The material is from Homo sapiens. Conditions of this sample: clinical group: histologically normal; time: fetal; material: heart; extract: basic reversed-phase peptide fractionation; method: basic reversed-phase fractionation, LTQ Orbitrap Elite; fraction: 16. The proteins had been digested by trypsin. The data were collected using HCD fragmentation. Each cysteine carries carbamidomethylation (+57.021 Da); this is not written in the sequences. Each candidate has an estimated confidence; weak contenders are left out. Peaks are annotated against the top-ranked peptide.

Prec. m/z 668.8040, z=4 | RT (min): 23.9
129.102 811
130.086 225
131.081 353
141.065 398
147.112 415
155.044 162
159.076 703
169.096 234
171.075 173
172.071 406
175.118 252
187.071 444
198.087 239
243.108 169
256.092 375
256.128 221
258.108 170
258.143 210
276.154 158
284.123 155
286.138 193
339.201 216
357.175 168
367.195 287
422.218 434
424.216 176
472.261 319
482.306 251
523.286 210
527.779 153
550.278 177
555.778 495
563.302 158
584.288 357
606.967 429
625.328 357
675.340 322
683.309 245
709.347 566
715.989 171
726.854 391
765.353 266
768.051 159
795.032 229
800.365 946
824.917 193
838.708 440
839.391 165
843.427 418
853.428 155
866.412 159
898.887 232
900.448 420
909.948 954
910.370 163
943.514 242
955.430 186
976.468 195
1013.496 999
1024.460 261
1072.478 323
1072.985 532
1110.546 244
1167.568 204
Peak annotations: 129.102 [y1-H2O] | 130.086 [y1-NH3] | 131.081 [a2] | 141.065 [b2-H2O] | 147.112 [y1] | 159.076 [b2] | 256.092 [b3-H2O] | 256.128 [int(PAS)] | 258.143 [y2-H2O] | 276.154 [y2] | 284.123 [int(DPA)] | 563.302 [y5] | 765.353 [y7] | 800.365 [y22+++] | 838.708 [y23+++] | 866.412 [y8] | 898.887 [y16++] | 955.430 [y17++] | 1072.478 [y19++] | 1072.985 [y19++ isotope]
Peptide matches: {"ASDPASPHIGRSNEEEETSDSSLEK": "90%"}
PTMs: none | Formula: C107H170N32O48 | Error: +0.9 ppm | Share of listed intensity explained: 36% | Organism: Homo sapiens | Precursor neutral mass: 2671.187 Da | Residues the ladder does not order: A1-S2, P4-S6, P7-H8, G10-E17, S19-D20, S21-L23